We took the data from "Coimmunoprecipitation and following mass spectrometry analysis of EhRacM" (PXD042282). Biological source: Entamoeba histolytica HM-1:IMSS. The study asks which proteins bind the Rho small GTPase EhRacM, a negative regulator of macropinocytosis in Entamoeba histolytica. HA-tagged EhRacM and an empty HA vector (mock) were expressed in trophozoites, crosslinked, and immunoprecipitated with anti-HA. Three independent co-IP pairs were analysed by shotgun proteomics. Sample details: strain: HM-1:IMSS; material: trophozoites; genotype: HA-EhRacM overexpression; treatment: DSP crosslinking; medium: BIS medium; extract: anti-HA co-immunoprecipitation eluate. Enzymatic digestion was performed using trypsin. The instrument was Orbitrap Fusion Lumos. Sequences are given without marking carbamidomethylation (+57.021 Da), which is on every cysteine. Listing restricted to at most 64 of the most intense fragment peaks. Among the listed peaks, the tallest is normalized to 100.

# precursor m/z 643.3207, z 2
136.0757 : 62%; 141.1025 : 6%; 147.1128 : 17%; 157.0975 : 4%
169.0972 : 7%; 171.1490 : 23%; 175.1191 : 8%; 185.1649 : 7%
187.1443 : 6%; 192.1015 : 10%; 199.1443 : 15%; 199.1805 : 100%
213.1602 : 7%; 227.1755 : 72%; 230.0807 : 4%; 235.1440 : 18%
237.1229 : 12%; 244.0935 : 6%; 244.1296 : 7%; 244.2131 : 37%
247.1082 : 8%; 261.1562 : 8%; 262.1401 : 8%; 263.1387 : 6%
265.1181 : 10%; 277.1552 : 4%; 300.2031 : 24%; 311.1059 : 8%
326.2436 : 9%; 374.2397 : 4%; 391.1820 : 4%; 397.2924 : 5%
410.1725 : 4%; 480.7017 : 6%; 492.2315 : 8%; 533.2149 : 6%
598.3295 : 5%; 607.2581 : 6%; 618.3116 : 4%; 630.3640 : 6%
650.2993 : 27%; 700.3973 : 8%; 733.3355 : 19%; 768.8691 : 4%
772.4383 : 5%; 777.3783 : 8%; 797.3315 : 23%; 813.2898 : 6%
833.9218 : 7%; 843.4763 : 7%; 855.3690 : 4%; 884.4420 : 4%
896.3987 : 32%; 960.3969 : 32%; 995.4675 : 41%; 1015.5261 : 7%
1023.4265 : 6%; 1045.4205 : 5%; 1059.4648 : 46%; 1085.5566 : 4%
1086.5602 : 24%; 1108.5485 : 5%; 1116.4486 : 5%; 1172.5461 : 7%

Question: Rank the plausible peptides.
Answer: IIVYM[Oxidation]GTTEDK
Probability correct: 99%

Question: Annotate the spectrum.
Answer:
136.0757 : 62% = imm. Y; 141.1025 : 6% = n/a; 147.1128 : 17% = y1; 157.0975 : 4% = n/a
169.0972 : 7% = n/a; 171.1490 : 23% = n/a; 175.1191 : 8% = n/a; 185.1649 : 7% = internal IV-CO
187.1443 : 6% = n/a; 192.1015 : 10% = n/a; 199.1443 : 15% = n/a; 199.1805 : 100% = a2
213.1602 : 7% = internal IV; 227.1755 : 72% = b2; 230.0807 : 4% = n/a; 235.1440 : 18% = internal VY-CO
237.1229 : 12% = n/a; 244.0935 : 6% = n/a; 244.1296 : 7% = y2-H2O; 244.2131 : 37% = n/a
247.1082 : 8% = n/a; 261.1562 : 8% = n/a; 262.1401 : 8% = y2; 263.1387 : 6% = internal VY
265.1181 : 10% = n/a; 277.1552 : 4% = n/a; 300.2031 : 24% = n/a; 311.1059 : 8% = internal YM[Oxidation]
326.2436 : 9% = b3; 374.2397 : 4% = n/a; 391.1820 : 4% = y3; 397.2924 : 5% = n/a
410.1725 : 4% = internal VYM[Oxidation]; 480.7017 : 6% = y8++; 492.2315 : 8% = y4; 533.2149 : 6% = n/a
598.3295 : 5% = n/a; 607.2581 : 6% = n/a; 618.3116 : 4% = n/a; 630.3640 : 6% = n/a
650.2993 : 27% = y6; 700.3973 : 8% = n/a; 733.3355 : 19% = y7-CH4SO; 768.8691 : 4% = n/a
772.4383 : 5% = n/a; 777.3783 : 8% = n/a; 797.3315 : 23% = y7; 813.2898 : 6% = n/a
833.9218 : 7% = n/a; 843.4763 : 7% = n/a; 855.3690 : 4% = n/a; 884.4420 : 4% = n/a
896.3987 : 32% = y8-CH4SO; 960.3969 : 32% = y8; 995.4675 : 41% = y9-CH4SO; 1015.5261 : 7% = n/a
1023.4265 : 6% = n/a; 1045.4205 : 5% = n/a; 1059.4648 : 46% = y9; 1085.5566 : 4% = n/a
1086.5602 : 24% = n/a; 1108.5485 : 5% = y10-CH4SO; 1116.4486 : 5% = n/a; 1172.5461 : 7% = y10

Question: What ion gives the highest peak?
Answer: What appears at m/z 199.1805 is a2, namely the first 2 residues (II), charge 1+, minus CO.